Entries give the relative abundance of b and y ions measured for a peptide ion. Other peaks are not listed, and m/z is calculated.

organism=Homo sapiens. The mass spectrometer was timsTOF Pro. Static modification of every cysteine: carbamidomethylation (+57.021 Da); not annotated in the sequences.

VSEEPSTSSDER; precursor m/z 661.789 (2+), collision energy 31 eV
316.150		999 <b3>;
445.193		244 <b4>;
593.253		301 <y5>;
694.300		437 <y6>;
781.332		596 <y7>;
878.385		250 <y8>;
1007.428		272 <y9>;
1136.470		255 <y10>;
1223.502		318 <y11>

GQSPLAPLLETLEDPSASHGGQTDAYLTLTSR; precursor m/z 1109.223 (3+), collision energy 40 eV
483.256		345 <b5>;
554.293		563 <b6>;
764.430		471 <b8>;
931.456		999 <y18++>;
988.969		612 <y19++>;
1006.557		317 <b10>;
1386.688		619 <y26++>;
1422.207		295 <y27++>

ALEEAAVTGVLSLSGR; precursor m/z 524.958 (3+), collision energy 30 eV
319.172		970 <y3>;
432.257		904 <y4>;
519.289		999 <y5>;
530.311		542 <y11++>;
632.373		352 <y6>

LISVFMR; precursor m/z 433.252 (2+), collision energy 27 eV
314.207		281 <b3>;
453.228		186 <y3>;
552.296		491 <y4>;
639.328		999 <y5>;
752.412		256 <y6>

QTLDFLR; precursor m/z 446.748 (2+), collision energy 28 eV
230.114		656 <b2>;
435.271		884 <y3>;
550.298		999 <y4>;
605.293		281 <b5>;
663.382		958 <y5>;
718.377		552 <b6>;
764.430		864 <y6>